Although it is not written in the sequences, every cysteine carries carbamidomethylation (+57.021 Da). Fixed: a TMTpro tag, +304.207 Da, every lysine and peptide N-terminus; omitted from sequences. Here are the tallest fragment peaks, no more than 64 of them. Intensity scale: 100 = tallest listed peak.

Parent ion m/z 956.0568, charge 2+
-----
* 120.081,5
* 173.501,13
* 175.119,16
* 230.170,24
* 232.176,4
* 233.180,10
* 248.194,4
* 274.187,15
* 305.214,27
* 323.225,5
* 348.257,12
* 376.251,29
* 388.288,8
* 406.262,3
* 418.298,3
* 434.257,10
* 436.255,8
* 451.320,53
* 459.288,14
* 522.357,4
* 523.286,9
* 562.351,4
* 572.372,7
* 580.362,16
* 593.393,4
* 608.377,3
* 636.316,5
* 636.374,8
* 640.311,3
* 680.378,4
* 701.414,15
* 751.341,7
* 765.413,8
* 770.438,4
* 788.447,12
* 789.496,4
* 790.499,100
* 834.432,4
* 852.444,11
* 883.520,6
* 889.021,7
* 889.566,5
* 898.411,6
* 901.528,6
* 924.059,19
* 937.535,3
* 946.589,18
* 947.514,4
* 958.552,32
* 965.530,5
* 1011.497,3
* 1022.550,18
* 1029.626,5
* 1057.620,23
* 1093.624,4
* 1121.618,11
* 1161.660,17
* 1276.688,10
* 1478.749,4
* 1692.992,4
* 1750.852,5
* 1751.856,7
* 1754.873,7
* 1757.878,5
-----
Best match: AM(ox)LESIGVPLEK [very high, 99%]
Modifications: oxidation on M2
Formula: C73[13C]14H149N15[15N]4O25S
Calculated monoisotopic mass: 1910.1044 Da
Mass error: -2.8 ppm
Matched intensity: 66%
Cleavages seen: 10 of 11
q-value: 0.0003
Protein match: Tyrosine--tRNA ligase, cytoplasmic (Yars1, Q4KM49)
Organism: Rattus norvegicus
Observed mass: 1910.099 Da
Matched peaks:
-----
* 120.081,5 "unassigned"
* 173.501,13 "unassigned"
* 175.119,16 "unassigned"
* 230.170,24 "unassigned"
* 232.176,4 "unassigned"
* 233.180,10 "unassigned"
* 248.194,4 "unassigned"
* 274.187,15 "unassigned"
* 305.214,27 "intact tag"
* 323.225,5 "unassigned"
* 348.257,12 "a1"
* 376.251,29 "b1"
* 388.288,8 "unassigned"
* 406.262,3 "unassigned"
* 418.298,3 "unassigned"
* 434.257,10 "unassigned"
* 436.255,8 "unassigned"
* 451.320,53 "y1"
* 459.288,14 "b2-CH4SO"
* 522.357,4 "unassigned"
* 523.286,9 "b2"
* 562.351,4 "y2-H2O"
* 572.372,7 "b3-CH4SO"
* 580.362,16 "y2"
* 593.393,4 "unassigned"
* 608.377,3 "a3"
* 636.316,5 "unassigned"
* 636.374,8 "b3"
* 640.311,3 "unassigned"
* 680.378,4 "unassigned"
* 701.414,15 "b4-CH4SO"
* 751.341,7 "unassigned"
* 765.413,8 "b4"
* 770.438,4 "unassigned"
* 788.447,12 "b5-CH4SO"
* 789.496,4 "unassigned"
* 790.499,100 "y4"
* 834.432,4 "b5-H2O"
* 852.444,11 "b5"
* 883.520,6 "unassigned"
* 889.021,7 "unassigned"
* 889.566,5 "y5"
* 898.411,6 "unassigned"
* 901.528,6 "b6-CH4SO"
* 924.059,19 "parent-CH4SO^2"
* 937.535,3 "a6"
* 946.589,18 "y6"
* 947.514,4 "b6-H2O"
* 958.552,32 "b7-CH4SO"
* 965.530,5 "b6"
* 1011.497,3 "unassigned"
* 1022.550,18 "b7"
* 1029.626,5 "unassigned"
* 1057.620,23 "b8-CH4SO"
* 1093.624,4 "a8"
* 1121.618,11 "b8"
* 1161.660,17 "unassigned"
* 1276.688,10 "unassigned"
* 1478.749,4 "unassigned"
* 1692.992,4 "unassigned"
* 1750.852,5 "unassigned"
* 1751.856,7 "unassigned"
* 1754.873,7 "unassigned"
* 1757.878,5 "unassigned"
-----

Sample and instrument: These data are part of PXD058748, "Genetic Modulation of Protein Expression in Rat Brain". The sample was taken from Rattus norvegicus. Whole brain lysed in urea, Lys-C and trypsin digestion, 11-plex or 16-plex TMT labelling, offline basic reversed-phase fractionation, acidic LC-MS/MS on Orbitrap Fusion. Sample conditions: material: whole brain. Digestion was done with trypsin. Data were collected with HCD fragmentation on Orbitrap Fusion.